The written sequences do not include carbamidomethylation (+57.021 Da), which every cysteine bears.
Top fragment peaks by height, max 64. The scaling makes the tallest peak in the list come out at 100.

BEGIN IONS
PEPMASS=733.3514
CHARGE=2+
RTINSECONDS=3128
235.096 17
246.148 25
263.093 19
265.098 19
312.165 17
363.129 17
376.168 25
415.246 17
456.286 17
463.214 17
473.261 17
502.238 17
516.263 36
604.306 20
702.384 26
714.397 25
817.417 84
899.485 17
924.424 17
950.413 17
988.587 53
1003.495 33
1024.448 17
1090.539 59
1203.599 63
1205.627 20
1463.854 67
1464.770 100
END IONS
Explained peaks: 817.417 -> y8, 1203.599 -> y11, 1090.539 -> y10, 1003.495 -> y9, 702.384 -> y7, 376.168 -> b3, 263.093 -> b2, 235.096 -> a2, 950.413 -> b8
Proposed peptide: MMLSWDVSNGVAR
Certainty: 99%
Cleavages seen: 6 of 12 | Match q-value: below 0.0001 | Precursor neutral mass: 1464.688 Da

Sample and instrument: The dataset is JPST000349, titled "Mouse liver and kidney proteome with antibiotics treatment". The sample material stems from Mus musculus. Experimental condition: material: liver. Enzyme: trypsin. Instrument: TripleTOF 5600.